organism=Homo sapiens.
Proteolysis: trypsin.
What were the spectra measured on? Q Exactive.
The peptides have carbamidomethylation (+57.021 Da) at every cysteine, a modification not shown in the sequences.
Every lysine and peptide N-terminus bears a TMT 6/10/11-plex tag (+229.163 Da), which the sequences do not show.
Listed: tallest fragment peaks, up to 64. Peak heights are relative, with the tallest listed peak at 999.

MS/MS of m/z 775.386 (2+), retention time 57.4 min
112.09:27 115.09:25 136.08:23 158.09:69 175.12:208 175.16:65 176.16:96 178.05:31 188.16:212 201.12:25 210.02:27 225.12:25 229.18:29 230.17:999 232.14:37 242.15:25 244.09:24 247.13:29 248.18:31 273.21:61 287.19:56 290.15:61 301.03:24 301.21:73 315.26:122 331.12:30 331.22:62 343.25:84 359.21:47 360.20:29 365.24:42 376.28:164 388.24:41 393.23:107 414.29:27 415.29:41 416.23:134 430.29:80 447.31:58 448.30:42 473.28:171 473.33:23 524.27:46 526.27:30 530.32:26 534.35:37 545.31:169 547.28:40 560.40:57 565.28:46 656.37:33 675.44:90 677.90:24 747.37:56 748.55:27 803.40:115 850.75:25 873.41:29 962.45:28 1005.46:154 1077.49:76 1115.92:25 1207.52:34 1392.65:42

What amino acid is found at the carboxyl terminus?
R, arginine.

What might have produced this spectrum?
LSN[Deamidated]SDSQDIQGR, 99%

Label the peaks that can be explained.
imm R-NH3 112.09 | y(1)-NH3 158.09 | y(1) 175.12 | intact tag 230.17 | y(2) 232.14 | a(1) 315.26 | int(DSQ) 331.12 | b(1) 343.25 | y(3) 360.20 | b(2) 430.29 | y(4) 473.28 | b(3) 545.31 | b(5) 747.37 | y(7) 803.40 | b(7) 962.45 | y(9) 1005.46 | b(8) 1077.49 | y(11) 1207.52

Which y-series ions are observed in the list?
y1, y2, y3, y4, y7, y9 and y11.